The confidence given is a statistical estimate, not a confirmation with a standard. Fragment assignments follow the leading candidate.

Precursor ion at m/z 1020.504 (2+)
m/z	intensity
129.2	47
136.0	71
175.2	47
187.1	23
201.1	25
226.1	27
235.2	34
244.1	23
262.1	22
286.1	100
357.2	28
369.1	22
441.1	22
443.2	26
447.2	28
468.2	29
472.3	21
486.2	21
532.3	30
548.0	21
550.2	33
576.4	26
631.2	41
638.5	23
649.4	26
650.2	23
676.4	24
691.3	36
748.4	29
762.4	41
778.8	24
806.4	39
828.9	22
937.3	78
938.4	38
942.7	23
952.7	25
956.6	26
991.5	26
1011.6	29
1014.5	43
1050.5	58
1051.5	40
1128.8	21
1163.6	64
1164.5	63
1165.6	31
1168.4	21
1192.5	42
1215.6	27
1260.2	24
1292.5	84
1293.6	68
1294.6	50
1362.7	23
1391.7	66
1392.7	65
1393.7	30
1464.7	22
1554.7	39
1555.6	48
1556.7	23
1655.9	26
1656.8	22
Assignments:
y1 +R: 175.2
y2 +S: 262.1
y4 +GK: 447.2
y5 +E: 576.4
y6 +D: 691.3
y7 +D: 806.4
y8 +M: 937.3
y9 +L: 1050.5
y10 +L: 1163.6
y11 +E: 1292.5
y12 +V: 1391.7
y13 +Y: 1554.7
y14 +T: 1655.9
y14++: 828.9
y16++ +EV: 942.7
b3 +VGE: 286.1
b5 +VT: 486.2
b6 +Y: 649.4
b7 +V: 748.4
b13: 1464.7
y2-H2O: 244.1
b5-H2O: 468.2
b6-H2O: 631.2
a2: 129.2
a4: 357.2
precursor-H2O++: 1011.6
immonium Y: 136.0
y8 isotope: 938.4
y9 isotope: 1051.5
y11 isotope: 1293.6
y12 isotope: 1392.7
y14 isotope: 1656.8
First choice: VGEVTYVELLMDDEGKSR, 99%
Intensity explained: 59% | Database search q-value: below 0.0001 | Precursor neutral mass: 2038.993 Da

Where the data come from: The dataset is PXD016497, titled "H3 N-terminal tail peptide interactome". The specimen is from Xenopus laevis. Recorded for this sample: material: egg extract; extract: biotinylated H3.3 N-terminal tail peptide pull-down, streptavidin beads. The peptides result from digestion with trypsin. The spectra come from Orbitrap Fusion, and fragmentation was by HCD. Expect fragment mass errors of up to 0.5 m/z.